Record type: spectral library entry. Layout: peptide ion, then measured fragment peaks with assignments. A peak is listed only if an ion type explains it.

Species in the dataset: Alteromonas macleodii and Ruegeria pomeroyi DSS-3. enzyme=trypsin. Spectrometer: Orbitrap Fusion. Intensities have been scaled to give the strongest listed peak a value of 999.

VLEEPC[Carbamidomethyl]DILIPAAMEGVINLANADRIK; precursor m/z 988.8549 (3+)
1782.946 (999) y_17 | 891.977 (768) y_17^2 | 373.116 (689) internal PC[Carbamidomethyl]D | 213.159 (582) b_2 | 185.164 (541) a_2 | 599.284 (539) internal PC[Carbamidomethyl]DIL
486.200 (461) internal PC[Carbamidomethyl]DI | 342.201 (381) b_3 | 712.367 (332) internal PC[Carbamidomethyl]DILI | 949.019 (247) y_18^2+i | 259.092 (244) internal EE | 1127.648 (233) y_10
1014.566 (215) y_9 | 258.090 (194) internal PC[Carbamidomethyl] | 1005.562 (188) y_19^2+i | 948.518 (184) y_18^2 | 1283.737 (179) y_12 | 1247.667 (176) y_23^2
240.133 (173) internal PAA | 416.297 (173) y_3 | 787.439 (148) y_7 | 372.175 (124) internal LEE | 1412.783 (122) y_13 | 1005.058 (117) y_19^2
243.133 (110) internal LE | 471.245 (105) b_4 | 389.146 (103) internal C[Carbamidomethyl]DI | 1543.818 (102) y_14 | 169.096 (98) internal PA | 241.081 (97) internal EE-H2O
1896.037 (94) y_18 | 883.461 (92) y_17-NH3^2 | 500.216 (92) internal PAAME | 716.403 (89) y_6 | 230.095 (87) internal PC[Carbamidomethyl]-CO | 1765.927 (83) y_17-NH3
1119.611 (74) y_21^2+i | 900.524 (73) y_8 | 276.064 (70) internal C[Carbamidomethyl]D | 557.234 (70) internal PAAMEG | 229.117 (68) internal DI | 502.227 (64) internal C[Carbamidomethyl]DIL
1182.600 (63) b_10 | 371.173 (63) internal PAAM | 1614.856 (59) y_15 | 1069.519 (59) b_9 | 728.326 (57) b_6 | 443.249 (54) a_4
1119.120 (49) y_21^2 | 227.174 (47) internal IL | 997.534 (46) y_9-NH3 | 710.316 (46) b_6-H2O
Estimated probability: 0.99

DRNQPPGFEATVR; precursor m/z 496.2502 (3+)
514.236 (999) b_4 | 175.119 (864) y_1 | 876.458 (517) y_8 | 779.404 (398) y_7 | 486.241 (379) a_4 | 446.272 (363) y_4
575.314 (331) y_5 | 487.257 (250) y_9^2 | 386.177 (209) b_3 | 765.357 (207) b_7 | 399.207 (121) internal RNQ | 158.092 (118) y_1-NH3
Estimated probability: 0.99

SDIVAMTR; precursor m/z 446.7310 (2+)
478.244 (999) y_4 | 577.312 (976) y_5 | 203.066 (252) b_2 | 690.396 (245) y_6 | 316.150 (205) b_3 | 259.140 (196) y_2-NH3
175.119 (196) y_1 | 407.207 (165) y_3 | 185.165 (144) internal IV-CO | 175.071 (135) a_2 | 390.180 (75) y_3-NH3 | 276.166 (66) y_2
201.123 (65) internal DI-CO | 213.160 (57) internal IV | 288.155 (54) a_3 | 158.092 (52) y_1-NH3 | 461.218 (48) y_4-NH3 | 171.113 (42) internal VA
203.085 (35) internal AM | 805.424 (33) y_7 | 233.095 (31) internal MT | 560.287 (31) y_5-NH3 | 229.118 (30) internal DI | 284.196 (26) internal IVA
175.089 (24) internal AM-CO | 304.132 (20) internal AMT | 298.139 (19) b_3-H2O | 460.234 (15) y_4-H2O | 559.300 (15) y_5-H2O | 205.100 (14) internal MT-CO
415.221 (13) b_4 | 403.201 (13) internal VAMT | 302.156 (12) internal VAM
Estimated probability: 0.99

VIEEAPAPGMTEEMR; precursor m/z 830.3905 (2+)
1118.496 (999) y_10 | 950.407 (340) y_8 | 213.164 (176) b_2 | 330.129 (165) internal EEA | 1189.533 (126) y_11 | 475.707 (118) y_8^2
342.202 (91) b_3 | 471.248 (87) b_4 | 312.119 (79) internal EEA-H2O | 1447.611 (79) y_13 | 1318.571 (71) y_12 | 306.159 (60) y_2
1021.444 (59) y_9 | 1300.571 (51) y_12-H2O | 372.176 (43) internal IEE | 665.289 (38) y_5 | 542.287 (33) b_5 | 435.208 (28) y_3
1101.486 (28) y_10-NH3 | 796.342 (26) y_6 | 559.756 (24) y_10^2
Estimated probability: 0.99

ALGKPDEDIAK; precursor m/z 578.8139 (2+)
787.382 (999) y_7 | 457.156 (409) internal PDED | 157.133 (393) a_2 | 992.507 (260) b_10-H2O | 972.499 (222) y_9 | 218.150 (202) y_2
826.393 (185) b_8 | 575.303 (131) y_5 | 331.234 (130) y_3 | 185.128 (128) b_2 | 342.129 (101) internal PDE | 641.276 (96) internal PDEDIA
299.207 (59) internal LGK | 446.260 (59) y_4 | 242.149 (56) b_3 | 486.753 (55) y_9^2 | 394.195 (54) y_7^2 | 458.241 (50) y_8^2
358.161 (50) internal EDI | 690.327 (49) y_6 | 939.479 (49) b_9
Estimated probability: 0.99